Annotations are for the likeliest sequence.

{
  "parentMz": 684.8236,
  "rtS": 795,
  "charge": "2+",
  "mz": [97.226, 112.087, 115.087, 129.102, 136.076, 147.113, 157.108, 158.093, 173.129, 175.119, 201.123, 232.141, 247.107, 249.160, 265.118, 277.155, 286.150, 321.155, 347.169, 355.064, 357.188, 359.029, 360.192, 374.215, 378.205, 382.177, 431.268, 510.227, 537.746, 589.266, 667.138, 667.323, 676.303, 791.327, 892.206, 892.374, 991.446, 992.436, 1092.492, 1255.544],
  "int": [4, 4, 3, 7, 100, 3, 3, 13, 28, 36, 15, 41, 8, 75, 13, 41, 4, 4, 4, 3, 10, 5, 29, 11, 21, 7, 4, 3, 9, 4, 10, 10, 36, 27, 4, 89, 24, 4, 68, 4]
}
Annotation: 136.076: Y immonium, 892.374: y8, 249.160: a2, 1092.492: y10, 232.141: y2, 277.155: b2, 676.303: y6, 175.119: y1, 360.192: b3-H2O, 173.129: internal TV-CO, 791.327: y7, 991.446: y9, 378.205: b3, 201.123: internal TV, 158.093: y1-NH3, 265.118: internal YT, 537.746: y10-H2O++, 247.107: internal YT-H2O, 112.087: R-NH3 immonium, 347.169: y3, 1255.544: y11, 589.266: y5, 157.108: y1-H2O
Top hit: IYTVTDSNQDGR, 99%
PTMs: none
Theoretical neutral mass: 1367.6317 Da
Bond coverage: 10 of 11
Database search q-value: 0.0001
Organism: Myxococcus xanthus
Neutral mass: 1367.633 Da

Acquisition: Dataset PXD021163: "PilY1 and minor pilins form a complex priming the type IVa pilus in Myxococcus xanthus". The sample was sourced from Myxococcus xanthus DK 1622. Sample details: strain: DK1622 derivative. Proteins were digested with trypsin. Run on Q Exactive.